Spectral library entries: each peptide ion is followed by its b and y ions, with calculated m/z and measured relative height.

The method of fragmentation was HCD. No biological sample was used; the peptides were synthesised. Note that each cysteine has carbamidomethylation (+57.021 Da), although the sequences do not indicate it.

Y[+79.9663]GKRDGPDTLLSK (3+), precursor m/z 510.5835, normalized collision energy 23
147.113=56.0 <y1>
234.145=66.0 <y2>
347.229=8.0 <y3>
350.644=84.0 <b5++>
379.155=17.0 <b6++>
387.224=8.0 <y7++>
415.735=27.0 <y8++>
460.313=7.0 <y4>
485.195=100.0 <b8++>
535.719=18.0 <b9++>
551.299=24.0 <y10++>
561.361=41.0 <y5>
592.261=89.0 <b10++>
643.857=28.0 <y12++>
648.803=100.0 <b11++>
676.388=7.0 <y6>
692.319=84.0 <b12++>
700.281=24.0 <b5>
757.303=17.0 <b6>
773.440=9.0 <y7>
830.462=35.0 <y8>

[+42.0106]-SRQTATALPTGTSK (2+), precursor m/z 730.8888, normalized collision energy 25
147.113=9.0 <y1>
234.145=20.0 <y2>
286.151=8.0 <b2>
335.193=9.0 <y3>
379.693=1.0 <b7++>
392.214=16.0 <y4>
414.210=1.0 <b3>
436.235=5.0 <b8++>
484.762=1.0 <b9++>
493.262=3.0 <y5>
515.257=2.0 <b4>
586.294=5.0 <b5>
590.314=87.0 <y6>
614.320=2.0 <b12++>
666.367=1.0 <y13++>
687.342=7.0 <b6>
703.398=11.0 <y7>
758.379=22.0 <b7>
774.436=6.0 <y8>
871.463=100.0 <b8>
875.483=5.0 <y9>
946.520=3.0 <y10>
968.516=1.0 <b9>
1047.568=2.0 <y11>
1069.564=8.0 <b10>
1126.585=6.0 <b11>
1175.627=2.0 <y12>
1227.633=9.0 <b12>
1314.665=6.0 <b13>

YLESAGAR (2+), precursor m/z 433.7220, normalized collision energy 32
175.119=7.0 <y1>
277.155=13.0 <b2>
303.178=6.0 <y3>
374.215=8.0 <y4>
461.247=38.0 <y5>
590.289=100.0 <y6>
703.373=26.0 <y7>

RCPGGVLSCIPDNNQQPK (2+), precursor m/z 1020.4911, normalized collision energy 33
147.113=11.0 <y1>
244.166=91.0 <y2>
317.139=13.0 <b2>
372.224=8.0 <y3>
500.283=4.0 <y4>
599.297=3.0 <b11++>
614.326=4.0 <y5>
627.303=13.0 <b6>
728.369=29.0 <y6>
740.387=19.0 <b7>
770.853=8.0 <b14++>
827.419=11.0 <b8>
834.883=11.0 <b15++>
843.396=4.0 <y7>
898.912=11.0 <b16++>
940.448=50.0 <y8>
987.450=19.0 <b9>
1053.532=2.0 <y9>
1100.534=100.0 <b10>
1213.563=3.0 <y10>
1300.595=3.0 <y11>
1312.614=31.0 <b12>
1668.758=3.0 <b15>
1796.817=9.0 <b16>

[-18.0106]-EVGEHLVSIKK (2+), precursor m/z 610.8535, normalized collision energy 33
147.113=70.0 <y1>
211.108=4.0 <b2>
268.129=2.0 <b3>
275.208=49.0 <y2>
388.292=6.0 <y3>
412.771=27.0 <y7++>
417.211=2.0 <b8++>
475.324=33.0 <y4>
477.293=2.0 <y8++>
505.803=12.0 <y9++>
534.231=100.0 <b5>
537.801=1.0 <b10++>
574.392=27.0 <y5>
647.315=82.0 <b6>
687.476=27.0 <y6>
746.383=74.0 <b7>
824.535=15.0 <y7>
833.415=36.0 <b8>
946.499=8.0 <b9>
1010.599=2.0 <y9>
1074.594=9.0 <b10>

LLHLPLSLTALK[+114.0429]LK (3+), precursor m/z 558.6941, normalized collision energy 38
147.113=15.0 <y1>
227.175=11.0 <b2>
260.197=17.0 <y2>
287.689=3.0 <b5++>
364.234=100.0 <b3>
387.747=7.0 <b7++>
477.318=68.0 <b4>
502.335=65.0 <y3>
574.371=15.0 <b5>
615.419=65.0 <y4>
686.456=59.0 <y5>
687.455=27.0 <b6>
774.487=29.0 <b7>
787.504=68.0 <y6>
887.571=7.0 <b8>
900.588=5.0 <y7>
987.620=7.0 <y8>
988.619=4.0 <b9>

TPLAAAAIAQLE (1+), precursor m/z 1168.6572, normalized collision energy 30
383.229=15.0 <b4>
454.266=31.0 <b5>
525.303=46.0 <b6>
596.340=100.0 <b7>
709.424=31.0 <b8>
780.461=20.0 <b9>
908.520=9.0 <b10>